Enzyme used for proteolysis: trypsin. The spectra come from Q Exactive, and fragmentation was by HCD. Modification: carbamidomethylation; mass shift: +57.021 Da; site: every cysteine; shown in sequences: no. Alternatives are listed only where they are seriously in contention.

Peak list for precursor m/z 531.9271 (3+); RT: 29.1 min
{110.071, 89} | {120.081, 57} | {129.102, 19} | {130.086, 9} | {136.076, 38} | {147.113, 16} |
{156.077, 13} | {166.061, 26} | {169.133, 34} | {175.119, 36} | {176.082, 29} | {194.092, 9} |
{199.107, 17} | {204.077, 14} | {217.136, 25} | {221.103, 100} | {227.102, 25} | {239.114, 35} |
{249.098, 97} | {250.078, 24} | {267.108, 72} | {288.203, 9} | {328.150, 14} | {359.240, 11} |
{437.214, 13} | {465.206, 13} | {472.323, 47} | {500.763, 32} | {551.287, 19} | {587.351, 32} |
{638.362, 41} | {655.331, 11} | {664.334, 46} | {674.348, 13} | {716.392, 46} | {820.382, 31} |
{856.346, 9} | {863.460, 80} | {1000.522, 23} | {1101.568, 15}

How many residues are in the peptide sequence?
Residue count: 13.

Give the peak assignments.
| m/z | ion |
|---|---|
| 175.119 | y1 +R |
| 288.203 | y2 +L |
| 359.240 | y3 +A |
| 472.323 | y4 +L |
| 587.351 | y5 +D |
| 716.392 | y6 +E |
| 863.460 | y7 +F |
| 1000.522 | y8 +H |
| 500.763 | y8 2+ |
| 1101.568 | y9 +T |
| 551.287 | y9 2+ |
| 664.334 | y11 2+ +PE |
| 267.108 | b2 +EH |
| 655.331 | y11-H2O 2+ |
| 249.098 | b2-H2O |
| 239.114 | a2 |
| 199.107 | internal PE-CO |
| 227.102 | internal PE |
| 328.150 | internal PET |
| 465.206 | internal HPET |
| 110.071 | imm H |
| 120.081 | imm F |

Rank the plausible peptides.
EHPETHFEDLALR (99%)

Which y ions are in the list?
y1, y2, y3, y4, y5, y6, y7, y8, y9 and y11.

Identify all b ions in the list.
b2.

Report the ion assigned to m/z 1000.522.
Peak m/z 1000.522 -> y8: the last 8 residues (HFEDLALR), charge 1+.

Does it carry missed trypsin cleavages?
Zero missed sites.